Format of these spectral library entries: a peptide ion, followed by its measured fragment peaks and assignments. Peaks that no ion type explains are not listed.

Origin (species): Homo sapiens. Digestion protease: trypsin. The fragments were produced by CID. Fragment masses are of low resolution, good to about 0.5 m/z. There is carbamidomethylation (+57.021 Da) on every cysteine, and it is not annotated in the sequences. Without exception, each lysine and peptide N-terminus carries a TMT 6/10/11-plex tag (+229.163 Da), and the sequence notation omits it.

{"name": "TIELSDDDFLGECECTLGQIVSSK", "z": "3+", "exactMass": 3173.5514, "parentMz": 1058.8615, "mass": [550.27, 947.46, 649.36, 1378.63, 376.26, 1379.59, 1313.48, 762.46, 463.27, 1564.83, 1263.41, 551.37, 899.41, 650.26, 763.40, 773.54, 927.86, 464.25, 806.15], "i": [1.00, 0.98, 0.88, 0.72, 0.71, 0.60, 0.57, 0.57, 0.54, 0.35, 0.35, 0.31, 0.26, 0.25, 0.18, 0.16, 0.15, 0.15, 0.14], "assignment": ["y3", "y7", "y4", "b10", "y1", "b10 13C", "b21 2+", "y5", "y2", "b12", "b20 2+", "y3 13C", "y14 2+", "y4 13C", "y5 13C", "b5", "b14 2+", "y2 13C", "y12 2+"]}
Confidence: 99%

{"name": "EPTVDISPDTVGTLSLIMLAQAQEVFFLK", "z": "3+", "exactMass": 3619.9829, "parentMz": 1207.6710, "mass": [783.35, 984.74, 884.29, 636.29, 376.32, 784.35, 1410.88, 1139.53, 489.36, 885.35, 1339.85, 1338.75, 882.34, 1655.90, 971.51, 1384.66, 1383.72, 1654.90, 1011.46, 972.49, 883.30, 656.36, 637.29, 1370.65, 1567.31, 1493.73, 490.32, 377.12, 1241.57, 1409.82, 1142.25, 1967.80, 771.20], "i": [1.00, 0.92, 0.72, 0.71, 0.66, 0.64, 0.60, 0.59, 0.54, 0.51, 0.48, 0.48, 0.47, 0.42, 0.40, 0.37, 0.35, 0.33, 0.31, 0.29, 0.27, 0.26, 0.26, 0.26, 0.25, 0.21, 0.21, 0.19, 0.18, 0.17, 0.16, 0.16, 0.15], "assignment": ["y4", "b17 2+", "b6", "y3", "y1", "y4 13C", "b25-H2O 2+", "y7", "y2", "b6 13C", "y9 13C", "y9", "y5", "b14 13C", "b7", "b11 13C", "b11", "b14", "y6", "b7 13C", "y5 13C", "b4", "y3 13C", "b24 2+", "b27 2+", "b26 2+", "y2 13C", "y1 13C", "b22 2+", "y10", "b20 2+", "b17", "b5"]}
Confidence: 99%

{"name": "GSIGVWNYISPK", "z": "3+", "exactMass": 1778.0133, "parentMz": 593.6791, "mass": [553.91, 560.34, 653.97, 473.39, 610.45, 673.32, 645.28, 643.32, 943.46, 1106.50, 472.33, 474.48, 829.44, 674.39, 1107.67, 569.01, 944.54, 836.42, 475.91, 544.26], "i": [1.00, 0.78, 0.69, 0.65, 0.55, 0.26, 0.15, 0.14, 0.11, 0.10, 0.08, 0.07, 0.05, 0.04, 0.04, 0.03, 0.02, 0.02, 0.02, 0.02], "assignment": ["b8 2+", "y3", "b10 2+", "y2", "b9 2+", "y4", "b10-H2O 2+ or b10-NH3 2+", "b5", "b7", "b8", "b7 2+", "y2 13C", "b6", "y4 13C", "b8 13C", "y7 2+", "b7 13C", "y5", "y6 2+", "b4"]}
Confidence: 99%

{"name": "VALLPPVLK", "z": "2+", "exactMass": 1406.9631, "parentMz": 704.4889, "mass": [782.41, 626.51, 513.30, 895.64, 783.55, 376.18, 695.61, 400.25, 489.46, 1079.57, 685.38, 329.27, 598.39, 588.33, 1008.58], "i": [1.00, 0.91, 0.31, 0.13, 0.12, 0.12, 0.10, 0.10, 0.09, 0.08, 0.07, 0.06, 0.05, 0.05, 0.04], "assignment": ["y5", "b4", "b3", "y6", "y5 13C", "y1", "prec-H2O 2+", "b2", "y2", "y8", "y4", "b1", "a4", "y3", "y7"]}
Confidence: 99%

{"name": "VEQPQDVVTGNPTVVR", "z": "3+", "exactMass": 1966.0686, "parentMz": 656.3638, "mass": [613.46, 562.85, 742.34, 843.36, 820.32, 632.94, 571.31, 586.26, 942.40, 926.55, 685.28, 1156.44, 844.45, 743.38, 1025.49, 897.19, 604.48, 1157.56, 471.91, 797.97, 698.78, 641.71, 274.19, 811.38], "i": [1.00, 0.92, 0.82, 0.69, 0.56, 0.45, 0.43, 0.39, 0.32, 0.29, 0.26, 0.22, 0.17, 0.16, 0.16, 0.15, 0.14, 0.14, 0.13, 0.13, 0.12, 0.12, 0.11, 0.10], "assignment": ["b9 2+", "b8 2+", "y7", "y8", "y15 2+", "b10-H2O 2+", "y5", "b3", "y9", "b6", "y6", "y11", "y8 13C", "y7 13C", "b7", "b15 2+", "b9-H2O 2+", "y11 13C", "y9 2+", "b13 2+", "b11 2+", "b10 2+", "y2", "b5"]}
Confidence: 99%